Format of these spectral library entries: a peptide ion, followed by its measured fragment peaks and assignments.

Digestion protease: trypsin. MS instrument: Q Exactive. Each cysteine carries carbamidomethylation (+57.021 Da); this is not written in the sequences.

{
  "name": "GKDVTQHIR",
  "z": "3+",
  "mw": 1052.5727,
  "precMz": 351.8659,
  "m_z": [129.103, 187.108, 654.368, 175.120, 460.252, 425.263, 110.072, 120.082, 288.203, 232.140, 553.319, 588.349, 361.184, 127.087, 315.177, 186.124, 294.678, 141.102, 142.086, 536.297, 101.072, 169.097, 443.687, 637.341, 268.157, 327.689, 215.103, 301.157, 249.098, 221.103, 139.087, 310.176, 1087.419, 147.113, 119.082, 251.151, 286.164, 619.328, 408.242, 299.677, 268.650, 238.153, 116.071, 197.128, 377.228, 226.913],
  "y": [100, 34, 25, 24, 21, 17, 14, 14, 10, 9, 9, 7, 7, 6, 5, 5, 5, 5, 4, 4, 4, 4, 4, 3, 3, 2, 2, 2, 2, 2, 2, 2, 2, 2, 2, 1, 1, 1, 1, 1, 1, 1, 1, 1, 1, 1],
  "annotation": ["", "", "y5", "y1", "", "y3", "immonium H", "", "y2", "", "y4", "", "", "", "", "b2", "", "", "", "y4-NH3", "immonium Q", "b2-NH3", "", "y5-NH3", "", "y5++", "", "", "", "", "", "", "", "", "", "", "", "", "", "", "y4-NH3++", "", "", "", "", ""]
}
Confidence in the match: secure

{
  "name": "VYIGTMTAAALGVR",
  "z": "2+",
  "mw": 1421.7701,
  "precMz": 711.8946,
  "m_z": [1047.563, 136.076, 235.145, 758.453, 263.140, 1160.651, 889.494, 657.406, 175.120, 990.542, 586.367, 1029.550, 249.161, 515.334, 331.209, 110.072, 315.164, 444.293, 272.161, 129.103, 823.401, 314.183, 254.151, 660.335, 323.147, 277.156, 199.181, 171.113, 427.267, 1003.533, 1142.644, 104.054, 157.098, 205.101, 1163.594, 272.108, 504.242, 120.081, 246.156, 436.234, 549.313, 513.317, 306.119, 417.214, 240.136, 373.155, 1143.626, 233.095, 159.077, 444.192, 586.266, 309.193, 115.087, 301.155, 334.179, 119.050, 244.130, 112.088, 419.204, 699.342, 215.085, 327.205, 714.428, 143.118],
  "y": [100, 97, 87, 46, 45, 36, 30, 26, 20, 20, 19, 15, 12, 9, 9, 8, 7, 6, 6, 6, 6, 5, 5, 5, 5, 5, 5, 4, 4, 4, 4, 4, 3, 3, 3, 3, 3, 3, 3, 3, 3, 3, 3, 3, 3, 3, 3, 2, 2, 2, 2, 2, 2, 2, 2, 2, 2, 2, 2, 2, 2, 2, 2, 2],
  "annotation": ["y11", "immonium Y", "a2", "y8", "b2", "y12", "y9", "y7", "y1", "y10", "y6", "y11-H2O", "internal YI-CO", "y5", "y3", "", "internal TAAA", "y4", "internal IGT", "internal GV-CO", "", "y3-NH3", "internal IGT-H2O", "", "", "internal YI", "", "internal IG", "y4-NH3", "", "y12-H2O", "immonium M", "internal GV", "internal TM-CO", "", "", "", "", "", "", "", "", "", "", "", "", "y12-NH3", "internal TM", "internal GT", "", "", "", "", "", "internal YIG", "", "internal TAA", "immonium R-NH3", "", "", "internal TM-H2O", "internal AAAL", "", "internal IG-CO"]
}
Confidence in the match: secure

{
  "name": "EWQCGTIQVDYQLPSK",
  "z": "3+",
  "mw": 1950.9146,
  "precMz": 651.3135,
  "m_z": [331.198, 136.076, 101.069, 298.119, 850.432, 234.145, 444.281, 251.102, 1075.550, 426.178, 147.113, 270.124, 129.102, 301.096, 407.156, 292.129, 259.123, 412.128, 319.108, 735.403, 905.437, 297.119, 744.273, 228.134, 120.081, 183.113, 949.493, 159.092, 259.164, 242.150, 279.098, 806.365, 129.066, 506.226, 1076.536, 117.103, 263.154, 185.092, 211.108, 444.188, 313.186, 200.139, 315.144, 285.156, 175.119, 586.205, 157.061, 288.134, 429.156, 373.165, 304.162, 572.338, 157.097, 280.107, 431.261, 218.059, 272.070, 181.097, 214.155, 102.055, 289.096, 131.081, 187.144, 443.809],
  "y": [100, 44, 42, 27, 25, 21, 20, 19, 19, 18, 17, 16, 16, 16, 16, 15, 11, 11, 11, 10, 10, 10, 10, 9, 9, 9, 9, 9, 9, 8, 8, 8, 8, 7, 7, 7, 7, 7, 7, 7, 7, 6, 6, 6, 6, 6, 6, 6, 6, 5, 5, 5, 5, 5, 5, 4, 4, 4, 4, 4, 4, 4, 4, 3],
  "annotation": ["y3", "immonium Y", "", "b2-H2O", "y7", "y2", "y4", "internal DY-CO", "", "b3-H2O", "y1", "", "y1-H2O", "internal CGT-H2O", "internal DYQ", "internal YQ", "", "", "internal CGT", "y6", "", "", "b6-H2O", "", "", "", "y8", "immonium W", "", "internal IQ", "internal DY", "", "", "internal QVDY", "", "", "", "internal PS", "", "b3", "y3-H2O", "", "internal WQ", "", "", "b4-H2O", "", "a2", "", "", "", "y5", "y3-H2O++", "", "", "internal CG", "", "", "internal IQ-CO", "a1", "internal QC", "", "", ""]
}
Confidence in the match: secure